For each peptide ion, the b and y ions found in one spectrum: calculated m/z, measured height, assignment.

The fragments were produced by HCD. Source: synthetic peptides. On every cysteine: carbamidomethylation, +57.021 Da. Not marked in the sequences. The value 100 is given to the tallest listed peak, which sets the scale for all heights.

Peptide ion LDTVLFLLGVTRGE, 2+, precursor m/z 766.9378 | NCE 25
- 1328.794, 1% <b12>
- 1304.757, 2% <y12>
- 1203.710, 3% <y11>
- 1104.641, 26% <y10>
- 1071.645, 2% <b10>
- 991.557, 44% <y9>
- 972.576, 3% <b9>
- 915.555, 7% <b8>
- 844.489, 32% <y8>
- 802.471, 16% <b7>
- 731.405, 46% <y7>
- 689.387, 16% <b6>
- 618.321, 100% <y6>
- 602.358, 3% <y11++>
- 561.299, 17% <y5>
- 542.318, 14% <b5>
- 462.231, 21% <y4>
- 429.234, 23% <b4>
- 361.183, 12% <y3>
- 330.166, 17% <b3>
- 229.118, 7% <b2>
- 205.082, 2% <y2>
- 148.060, 2% <y1>

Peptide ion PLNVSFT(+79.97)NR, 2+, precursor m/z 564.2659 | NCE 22
- 1030.472, 17% <y8>
- 917.388, 100% <y7>
- 839.370, 2% <b7>
- 803.345, 28% <y6>
- 704.276, 86% <y5>
- 658.356, 5% <b6>
- 617.244, 17% <y4>
- 511.287, 15% <b5>
- 470.176, 7% <y3>
- 459.197, 5% <y7++>
- 424.255, 50% <b4>
- 325.187, 52% <b3>
- 289.162, 31% <y2>
- 211.144, 62% <b2>
- 175.119, 4% <y1>

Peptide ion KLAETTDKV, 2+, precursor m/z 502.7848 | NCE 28
- 887.483, 19% <b8>
- 876.467, 66% <y8>
- 763.383, 100% <y7>
- 759.388, 78% <b7>
- 692.346, 16% <y6>
- 644.361, 12% <b6>
- 563.304, 19% <y5>
- 543.314, 6% <b5>
- 462.256, 9% <y4>
- 444.245, 12% <b8++>
- 442.266, 12% <b4>
- 361.208, 9% <y3>
- 313.223, 9% <b3>
- 246.181, 28% <y2>
- 242.186, 19% <b2>
- 118.086, 9% <y1>

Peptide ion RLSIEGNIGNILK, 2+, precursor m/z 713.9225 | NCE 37
- 1280.732, 9% <b12>
- 1270.737, 3% <y12>
- 1167.648, 25% <b11>
- 1054.564, 100% <b10>
- 957.536, 5% <y9>
- 940.521, 35% <b9>
- 883.500, 13% <b8>
- 828.494, 2% <y8>
- 770.416, 64% <b7>
- 657.429, 3% <y6>
- 656.373, 7% <b6>
- 599.351, 23% <b5>
- 584.328, 12% <b11++>
- 544.345, 6% <y5>
- 527.786, 5% <b10++>
- 487.324, 2% <y4>
- 470.764, 7% <b9++>
- 470.309, 10% <b4>
- 442.253, 8% <b8++>
- 385.711, 7% <b7++>
- 373.281, 5% <y3>
- 357.224, 3% <b3>
- 260.197, 35% <y2>
- 147.113, 36% <y1>

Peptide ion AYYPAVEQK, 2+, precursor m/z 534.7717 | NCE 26
- 834.436, 33% <y7>
- 671.372, 100% <y6>
- 574.320, 8% <y5>
- 503.282, 3% <y4>
- 417.721, 30% <y7++>
- 404.214, 3% <y3>
- 398.171, 7% <b3>
- 336.190, 19% <y6++>
- 275.171, 3% <y2>
- 235.108, 35% <b2>

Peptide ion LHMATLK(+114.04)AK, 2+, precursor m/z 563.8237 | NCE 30
- 1013.556, 2% <y8>
- 980.535, 3% <b8>
- 909.497, 2% <b7>
- 876.497, 100% <y7>
- 745.457, 41% <y6>
- 674.420, 14% <y5>
- 667.360, 2% <b6>
- 573.372, 7% <y4>
- 554.276, 3% <b5>
- 507.282, 77% <y8++>
- 490.771, 1% <b8++>
- 460.288, 11% <y3>
- 453.228, 4% <b4>
- 382.191, 25% <b3>
- 251.150, 85% <b2>
- 218.150, 5% <y2>
- 147.113, 6% <y1>

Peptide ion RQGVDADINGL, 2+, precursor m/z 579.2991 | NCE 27
- 1026.496, 11% <b10>
- 969.475, 29% <b9>
- 855.432, 56% <b8>
- 742.348, 100% <b7>
- 627.321, 12% <b6>
- 556.284, 11% <b5>
- 513.752, 21% <b10++>
- 485.241, 5% <b9++>
- 441.257, 9% <b4>
- 428.220, 5% <b8++>
- 371.678, 9% <b7++>
- 314.164, 1% <b6++>
- 303.166, 15% <y3>
- 189.123, 21% <y2>
- 132.102, 6% <y1>

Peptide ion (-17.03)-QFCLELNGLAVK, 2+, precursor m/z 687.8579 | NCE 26
- 956.578, 24% <y9>
- 945.413, 14% <b8>
- 843.493, 59% <y8>
- 774.349, 6% <b6>
- 714.451, 58% <y7>
- 661.265, 29% <b5>
- 601.367, 37% <y6>
- 558.808, 12% <y10++>
- 532.222, 28% <b4>
- 487.324, 21% <y5>
- 419.138, 100% <b3>
- 317.218, 14% <y3>
- 246.181, 10% <y2>
- 147.113, 22% <y1>

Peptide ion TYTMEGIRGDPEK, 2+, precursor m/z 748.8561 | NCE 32
- 1350.599, 11% <b12>
- 1232.594, 39% <y11>
- 1221.557, 1% <b11>
- 1131.546, 23% <y10>
- 1124.504, 95% <b10>
- 1009.477, 1% <b9>
- 1000.506, 24% <y9>
- 952.456, 3% <b8>
- 871.463, 22% <y8>
- 814.442, 2% <y7>
- 701.358, 7% <y6>
- 698.332, 8% <y12++>
- 616.801, 22% <y11++>
- 566.277, 5% <y10++>
- 545.257, 3% <y5>
- 373.208, 100% <y3>
- 366.166, 17% <b3>
- 276.155, 9% <y2>
- 265.118, 33% <b2>
- 147.113, 22% <y1>

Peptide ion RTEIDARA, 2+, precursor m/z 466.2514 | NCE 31
- 775.394, 8% <y7>
- 686.347, 8% <b6>
- 674.347, 5% <y6>
- 615.310, 100% <b5>
- 545.304, 5% <y5>
- 500.283, 6% <b4>
- 432.220, 2% <y4>
- 421.728, 8% <b7++>
- 387.199, 8% <b3>
- 317.193, 100% <y3>
- 246.156, 32% <y2>

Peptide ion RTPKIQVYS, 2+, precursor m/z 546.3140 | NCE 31
- 834.472, 3% <y7>
- 823.515, 24% <b7>
- 737.419, 2% <y6>
- 724.446, 30% <b6>
- 596.388, 24% <b5>
- 496.240, 6% <y4>
- 493.793, 74% <b8++>
- 483.304, 16% <b4>
- 412.261, 100% <b7++>
- 368.182, 4% <y3>
- 362.727, 19% <b6++>
- 298.698, 1% <b5++>
- 269.113, 36% <y2>
- 258.156, 20% <b2>
- 106.050, 1% <y1>

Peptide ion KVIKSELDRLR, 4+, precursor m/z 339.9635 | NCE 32
- 888.490, 5% <y7>
- 801.458, 2% <y6>
- 672.415, 3% <y5>
- 565.338, 30% <y9++>
- 559.331, 1% <y4>
- 508.796, 99% <y8++>
- 444.749, 100% <y7++>
- 444.304, 10% <y3>
- 410.251, 3% <y10+++>
- 401.233, 20% <y6++>
- 377.228, 1% <y9+++>
- 341.255, 2% <b3>
- 336.711, 41% <y5++>
- 288.203, 16% <y2>
- 280.169, 7% <y4++>
- 228.171, 3% <b2>
- 222.656, 33% <y3++>
- 175.119, 35% <y1>